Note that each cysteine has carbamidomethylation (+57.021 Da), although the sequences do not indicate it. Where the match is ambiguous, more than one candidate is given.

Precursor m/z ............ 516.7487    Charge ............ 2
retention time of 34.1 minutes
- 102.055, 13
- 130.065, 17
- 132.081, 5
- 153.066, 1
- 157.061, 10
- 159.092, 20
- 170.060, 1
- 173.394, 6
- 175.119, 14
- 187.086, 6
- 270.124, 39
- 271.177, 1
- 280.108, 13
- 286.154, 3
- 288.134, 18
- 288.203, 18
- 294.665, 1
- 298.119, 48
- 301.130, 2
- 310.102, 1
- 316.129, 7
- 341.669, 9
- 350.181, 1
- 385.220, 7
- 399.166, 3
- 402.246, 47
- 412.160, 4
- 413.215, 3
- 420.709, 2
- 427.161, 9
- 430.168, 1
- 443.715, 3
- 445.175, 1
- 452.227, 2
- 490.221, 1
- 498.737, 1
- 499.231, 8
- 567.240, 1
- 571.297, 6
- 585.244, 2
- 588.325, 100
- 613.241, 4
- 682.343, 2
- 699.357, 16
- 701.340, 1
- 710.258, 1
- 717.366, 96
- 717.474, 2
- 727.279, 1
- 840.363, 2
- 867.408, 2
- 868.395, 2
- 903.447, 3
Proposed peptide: EWEWNLR
ID confidence: 99%
Mods: none
Elemental formula: C48H65N13O13
Calculated mass: 1031.4825 Da
Share of listed intensity explained: 76%
Bonds covered: 6 of 6
Source protein: LarA-like N-terminal domain-containing protein (FEAC_14380, A0A0D8FUL5)
Protein positions: 277-283
Species: Ferrimicrobium acidiphilum
Measured neutral mass: 1031.483 Da
Order taken from the database: none
Ions assigned:
- 102.055, 13 a1
- 130.065, 17 ?
- 132.081, 5 ?
- 153.066, 1 ?
- 157.061, 10 ?
- 159.092, 20 imm W
- 170.060, 1 ?
- 173.394, 6 ?
- 175.119, 14 y1
- 187.086, 6 ?
- 270.124, 39 ?
- 271.177, 1 y2-NH3
- 280.108, 13 ?
- 286.154, 3 y4-NH3++
- 288.134, 18 a2
- 288.203, 18 y2
- 294.665, 1 y4++
- 298.119, 48 b2-H2O
- 301.130, 2 WN internal
- 310.102, 1 ?
- 316.129, 7 b2
- 341.669, 9 ?
- 350.181, 1 y5-H2O++
- 385.220, 7 y3-NH3
- 399.166, 3 ?
- 402.246, 47 y3
- 412.160, 4 ?
- 413.215, 3 ?
- 420.709, 2 ?
- 427.161, 9 b3-H2O
- 430.168, 1 ?
- 443.715, 3 y6-NH3++
- 445.175, 1 b3
- 452.227, 2 y6++
- 490.221, 1 ?
- 498.737, 1 ?
- 499.231, 8 ?
- 567.240, 1 ?
- 571.297, 6 y4-NH3
- 585.244, 2 ?
- 588.325, 100 y4
- 613.241, 4 b4-H2O
- 682.343, 2 ?
- 699.357, 16 y5-H2O
- 701.340, 1 ?
- 710.258, 1 ?
- 717.366, 96 y5
- 717.474, 2 ?
- 727.279, 1 b5-H2O
- 840.363, 2 b6-H2O
- 867.408, 2 ?
- 868.395, 2 ?
- 903.447, 3 y6

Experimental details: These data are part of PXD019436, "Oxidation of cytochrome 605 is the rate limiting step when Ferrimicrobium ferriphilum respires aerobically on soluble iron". Sample organism: Ferrimicrobium acidiphilum DSM 19497. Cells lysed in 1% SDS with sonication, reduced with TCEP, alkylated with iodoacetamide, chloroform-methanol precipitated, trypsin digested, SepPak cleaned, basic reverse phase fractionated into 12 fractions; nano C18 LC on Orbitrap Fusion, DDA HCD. Sample details: run type: fraction series; strain: DSM 19497; material: cells; fraction: basic reverse phase fraction 09. Digestion enzyme: trypsin. Acquisition details: instrument Orbitrap Fusion, fragmentation HCD.